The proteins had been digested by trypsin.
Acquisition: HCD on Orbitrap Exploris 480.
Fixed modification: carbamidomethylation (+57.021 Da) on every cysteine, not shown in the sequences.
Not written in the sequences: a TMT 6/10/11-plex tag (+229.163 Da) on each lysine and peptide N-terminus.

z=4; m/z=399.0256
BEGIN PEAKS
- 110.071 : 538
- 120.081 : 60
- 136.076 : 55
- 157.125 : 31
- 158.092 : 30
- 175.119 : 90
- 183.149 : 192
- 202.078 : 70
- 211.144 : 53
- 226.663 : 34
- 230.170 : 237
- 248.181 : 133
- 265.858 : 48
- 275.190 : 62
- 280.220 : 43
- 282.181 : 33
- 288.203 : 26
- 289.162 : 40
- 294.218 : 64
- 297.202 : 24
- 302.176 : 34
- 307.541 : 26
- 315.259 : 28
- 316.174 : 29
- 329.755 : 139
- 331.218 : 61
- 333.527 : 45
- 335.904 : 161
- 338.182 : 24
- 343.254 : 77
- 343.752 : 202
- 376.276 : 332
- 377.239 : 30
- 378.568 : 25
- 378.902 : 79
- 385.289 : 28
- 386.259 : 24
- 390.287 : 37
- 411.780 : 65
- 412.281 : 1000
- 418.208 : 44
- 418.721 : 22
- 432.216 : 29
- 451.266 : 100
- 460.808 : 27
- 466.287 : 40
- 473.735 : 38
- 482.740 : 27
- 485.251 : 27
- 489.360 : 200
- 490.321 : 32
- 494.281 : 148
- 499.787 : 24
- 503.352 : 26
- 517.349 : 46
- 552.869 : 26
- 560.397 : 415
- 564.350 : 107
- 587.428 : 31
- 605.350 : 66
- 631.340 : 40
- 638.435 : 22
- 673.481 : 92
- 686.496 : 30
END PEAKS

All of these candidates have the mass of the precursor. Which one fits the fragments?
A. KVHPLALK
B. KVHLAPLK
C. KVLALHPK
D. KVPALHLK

It's A: KVHPLALK. Match counts for b and y ions: 14 for A, 9 for B, 5 for C and 7 for D.

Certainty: very high
Ions assigned:
376.276	y1
489.360	y2
560.397	y3
673.481	y4
587.428	b1
294.218	b1^2
686.496	b2
343.752	b2^2
412.281	b3^2
275.190	b3^3
460.808	b4^2
307.541	b4^3
517.349	b5^2
552.869	b6^2
183.149	PL-CO internal
211.144	PL internal
282.181	PLA internal
110.071	immonium H
230.170	tag ion